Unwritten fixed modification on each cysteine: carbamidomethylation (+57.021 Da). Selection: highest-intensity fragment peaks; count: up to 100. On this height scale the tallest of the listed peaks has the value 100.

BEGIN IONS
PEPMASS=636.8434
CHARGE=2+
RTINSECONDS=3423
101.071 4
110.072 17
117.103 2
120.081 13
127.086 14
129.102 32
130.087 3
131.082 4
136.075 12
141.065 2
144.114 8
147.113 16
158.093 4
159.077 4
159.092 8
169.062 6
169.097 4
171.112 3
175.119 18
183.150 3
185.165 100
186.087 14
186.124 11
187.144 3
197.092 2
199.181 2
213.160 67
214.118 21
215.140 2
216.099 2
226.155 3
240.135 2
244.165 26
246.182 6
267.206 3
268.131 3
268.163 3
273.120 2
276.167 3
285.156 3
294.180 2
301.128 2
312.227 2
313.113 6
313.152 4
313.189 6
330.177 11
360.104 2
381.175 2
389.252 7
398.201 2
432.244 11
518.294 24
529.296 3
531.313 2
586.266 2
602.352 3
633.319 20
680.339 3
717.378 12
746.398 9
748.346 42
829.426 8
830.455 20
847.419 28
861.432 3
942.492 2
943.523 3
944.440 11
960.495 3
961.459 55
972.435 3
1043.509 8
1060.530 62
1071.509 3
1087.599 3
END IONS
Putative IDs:
#1 VIVNVDDELTR (prob. 99%)
Modifications: none | Chemical formula: C54H93N15O20 | Monoisotopic mass: 1271.6721 Da | Precursor mass error: +0.1 ppm | Matched intensity: 59% | Backbone bonds with an ion: 9 of 10 | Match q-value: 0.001 | Protein: Neurexin (DPMN_039745, A0A9D4CVD1) | Protein positions: 375-385 | Protein's organism: Dreissena polymorpha | Measured neutral mass: 1271.672 Da | Residues the ladder does not order: V1-I2
Annotation:
mz,ion
175.119,y1
276.167,y2
389.252,y3
518.294,y4
633.319,y5
748.346,y6
847.419,y7
961.459,y8
1060.530,y9
213.160,b2
312.227,b3
158.093,y1-NH3
944.440,y8-NH3
1043.509,y9-NH3
185.165,a2
186.124,internal VN-CO
187.144,internal LT-CO
214.118,internal VN
215.140,internal LT
313.189,internal VNV
360.104,internal DDE

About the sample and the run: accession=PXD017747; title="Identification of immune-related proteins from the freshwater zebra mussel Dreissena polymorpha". Species sampled: Dreissena polymorpha. The peptides result from digestion with trypsin. For these measurements the instrument was Q Exactive HF.